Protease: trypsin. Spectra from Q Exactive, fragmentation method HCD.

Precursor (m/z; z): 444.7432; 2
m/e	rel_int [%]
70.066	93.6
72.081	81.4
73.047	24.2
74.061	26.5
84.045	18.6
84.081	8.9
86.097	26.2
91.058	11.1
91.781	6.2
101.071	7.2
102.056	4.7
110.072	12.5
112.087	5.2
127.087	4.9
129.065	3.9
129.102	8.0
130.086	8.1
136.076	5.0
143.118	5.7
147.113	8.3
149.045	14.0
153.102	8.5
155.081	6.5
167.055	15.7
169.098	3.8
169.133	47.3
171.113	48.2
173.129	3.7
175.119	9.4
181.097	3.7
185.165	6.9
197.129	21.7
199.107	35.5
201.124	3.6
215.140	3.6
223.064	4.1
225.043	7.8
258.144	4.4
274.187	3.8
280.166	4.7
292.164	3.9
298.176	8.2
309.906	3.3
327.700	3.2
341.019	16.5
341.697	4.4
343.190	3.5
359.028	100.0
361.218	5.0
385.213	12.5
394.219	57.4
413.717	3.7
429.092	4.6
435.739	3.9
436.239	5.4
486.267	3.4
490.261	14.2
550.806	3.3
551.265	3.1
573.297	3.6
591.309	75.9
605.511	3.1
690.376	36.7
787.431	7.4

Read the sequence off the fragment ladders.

The uncharged mass of the precursor at m/z 444.7432 (2+) is 887.472 Da.

y series (read from the C-terminus; start 19.018, water plus a proton):
y(n) 361.218: +342.200 = a gap that may be R + W (this step gives no order)
y(n) 490.261: +129.043 = E
y(n) 591.309: +101.048 = T
y(n) 690.376: +99.067 = V
y(n) 787.431: +97.055 = P
Interval from the last y ion to the full peptide (MH+): 101.05 = T

b series (read from the N-terminus; start 1.007, a proton):
b2 199.107: +198.100 = a gap that may be P + T (this step gives no order)
b3 298.176: +99.069 = V

That gives TPVTE<342.200>; these steps do not settle the rest.

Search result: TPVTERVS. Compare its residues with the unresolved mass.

RVS weighs 342.202, for the gap of 342.200.
Total: 887.471 Da calculated, 887.472 Da from the precursor.

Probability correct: 0.99
Fragment ions: imm. P 70.066; imm. V 72.081; a1+ 74.061; imm. E-H2O 84.045; imm. E 102.056; imm. R-NH3 112.087; internal PV-CO 169.133; a2+ 171.113; internal VT-CO 173.129; b2-H2O+ 181.097; internal PV 197.129; b2+ 199.107; internal VT 201.124; b3-H2O+ 280.166; b3+ 298.176; y3+ 361.218; y7-H2O++ 385.213; y7++ 394.219; parent-H2O++ 435.739; internal VTER 486.267; y4+ 490.261; y5-H2O+ 573.297; y5+ 591.309; y6+ 690.376; y7+ 787.431